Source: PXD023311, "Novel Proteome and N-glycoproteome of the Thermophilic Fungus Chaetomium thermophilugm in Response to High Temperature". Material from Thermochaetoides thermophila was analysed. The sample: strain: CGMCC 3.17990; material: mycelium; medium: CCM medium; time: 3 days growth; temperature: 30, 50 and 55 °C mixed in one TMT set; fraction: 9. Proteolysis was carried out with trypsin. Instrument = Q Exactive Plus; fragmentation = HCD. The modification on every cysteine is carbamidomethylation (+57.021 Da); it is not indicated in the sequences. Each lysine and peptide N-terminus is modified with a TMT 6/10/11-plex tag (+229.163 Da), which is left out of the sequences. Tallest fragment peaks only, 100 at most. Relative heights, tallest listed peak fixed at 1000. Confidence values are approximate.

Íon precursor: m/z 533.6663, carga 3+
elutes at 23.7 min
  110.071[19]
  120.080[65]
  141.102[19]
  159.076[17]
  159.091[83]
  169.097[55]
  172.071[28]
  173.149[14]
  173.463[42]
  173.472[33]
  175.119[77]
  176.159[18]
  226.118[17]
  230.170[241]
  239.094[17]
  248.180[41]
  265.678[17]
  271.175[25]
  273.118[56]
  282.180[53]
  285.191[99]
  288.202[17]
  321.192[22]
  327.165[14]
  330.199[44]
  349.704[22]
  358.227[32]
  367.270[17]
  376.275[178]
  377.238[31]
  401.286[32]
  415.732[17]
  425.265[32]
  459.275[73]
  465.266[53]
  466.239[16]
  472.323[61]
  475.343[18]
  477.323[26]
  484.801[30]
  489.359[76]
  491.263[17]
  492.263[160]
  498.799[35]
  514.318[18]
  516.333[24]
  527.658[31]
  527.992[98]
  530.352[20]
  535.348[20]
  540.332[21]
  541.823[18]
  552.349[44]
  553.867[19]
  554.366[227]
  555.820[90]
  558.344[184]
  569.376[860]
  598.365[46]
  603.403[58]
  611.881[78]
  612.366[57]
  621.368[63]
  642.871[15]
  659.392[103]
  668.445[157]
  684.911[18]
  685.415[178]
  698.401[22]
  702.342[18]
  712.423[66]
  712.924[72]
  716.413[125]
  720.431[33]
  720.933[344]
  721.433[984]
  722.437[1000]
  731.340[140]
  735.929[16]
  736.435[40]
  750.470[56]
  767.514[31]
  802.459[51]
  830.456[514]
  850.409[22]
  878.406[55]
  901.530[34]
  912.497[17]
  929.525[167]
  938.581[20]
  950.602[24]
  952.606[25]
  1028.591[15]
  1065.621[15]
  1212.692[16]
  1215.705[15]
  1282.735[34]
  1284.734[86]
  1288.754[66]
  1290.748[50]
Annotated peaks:
376.275	y1 +K
489.359	y2 +L
603.403	y3 +N
750.470	y4 +F
554.366	y5 2+ +K
611.881	y6 2+ +D
377.238	b1 +F
492.263	b2 +D
425.265	b3 2+ +K
498.799	b4 2+ +F
555.820	b5 2+ +N
612.366	b6 2+ +L
527.658	p-H2O 3+
527.992	p-NH3 3+
120.080	imm(F)
230.170	whole tag
Proposed peptide: FDKFNLK
Chance of being right: 0.90
Alternative assignments: none
PTMs: only the fixed ones; Molecular formula: C68[13C]12H126N13[15N]3O17; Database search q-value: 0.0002; Observed mass: 1597.977 Da; Order not shown by the fragments: none
Another precursor seems to contribute: QTVTGNVVPALIR (3+, m/z 532.99): y1 175.119, y2 288.202, y3 401.286, b2 459.275, y4 472.323, b3 558.344, y5 569.376, b4 659.392, y6 668.445, b5 716.413, y7 767.514, b6 830.456, b7 929.525, y9 938.581, b8 1028.591